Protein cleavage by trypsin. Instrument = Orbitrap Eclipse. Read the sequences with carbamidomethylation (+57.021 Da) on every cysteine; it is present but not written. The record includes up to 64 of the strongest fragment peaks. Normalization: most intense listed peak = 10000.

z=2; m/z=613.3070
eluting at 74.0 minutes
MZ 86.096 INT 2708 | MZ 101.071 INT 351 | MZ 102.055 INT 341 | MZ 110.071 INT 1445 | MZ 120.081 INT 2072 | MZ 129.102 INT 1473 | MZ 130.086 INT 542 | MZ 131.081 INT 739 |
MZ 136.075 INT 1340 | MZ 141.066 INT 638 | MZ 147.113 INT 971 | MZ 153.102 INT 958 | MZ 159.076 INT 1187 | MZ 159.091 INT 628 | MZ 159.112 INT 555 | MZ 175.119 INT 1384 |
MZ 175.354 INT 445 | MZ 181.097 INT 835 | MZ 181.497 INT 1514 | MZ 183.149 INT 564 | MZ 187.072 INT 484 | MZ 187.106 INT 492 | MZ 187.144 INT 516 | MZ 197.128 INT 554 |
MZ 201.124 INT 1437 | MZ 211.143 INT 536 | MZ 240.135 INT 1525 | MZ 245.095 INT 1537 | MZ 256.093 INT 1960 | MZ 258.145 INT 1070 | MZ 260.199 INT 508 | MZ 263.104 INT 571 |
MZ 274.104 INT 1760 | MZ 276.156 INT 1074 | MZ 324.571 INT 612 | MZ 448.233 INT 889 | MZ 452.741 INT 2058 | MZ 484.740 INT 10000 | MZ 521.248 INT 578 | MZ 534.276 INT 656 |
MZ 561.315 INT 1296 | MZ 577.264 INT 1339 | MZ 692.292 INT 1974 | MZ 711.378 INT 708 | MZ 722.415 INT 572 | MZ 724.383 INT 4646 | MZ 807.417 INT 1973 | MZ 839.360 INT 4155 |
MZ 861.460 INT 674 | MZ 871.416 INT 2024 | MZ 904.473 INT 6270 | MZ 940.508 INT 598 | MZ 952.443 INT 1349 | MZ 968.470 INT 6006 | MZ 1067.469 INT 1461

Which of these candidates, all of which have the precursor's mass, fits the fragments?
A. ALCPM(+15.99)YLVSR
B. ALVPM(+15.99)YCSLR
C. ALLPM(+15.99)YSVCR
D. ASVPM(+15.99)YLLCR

D
b and y ions matched: 2 for A, 2 for B, 2 for C and 10 for D.

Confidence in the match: high
Peaks accounted for:
* 86.10 = imm(L/I)
* 131.08 = a2
* 136.08 = imm(Y)
* 141.07 = b2-H2O
* 159.08 = b2
* 159.11 = internal SV-CO
* 175.12 = y1
* 187.11 = internal SV
* 197.13 = internal VP
* 240.14 = b3-H2O
* 245.10 = internal PM(+15.99)
* 258.15 = b3
* 448.23 = y3
* 452.74 = y7-CH4SO++
* 484.74 = y7++
* 534.28 = y8++
* 561.32 = y4
* 724.38 = y5
* 807.42 = y6-CH4SO
* 871.42 = y6
* 904.47 = y7-CH4SO
* 968.47 = y7
Apparently also in the isolation window: ASDLFDWDEK [z=2] - y1 147.11, b3 274.10, y2 276.16, y4 577.26, y5 692.29, y6 839.36, y7 952.44, y8 1067.47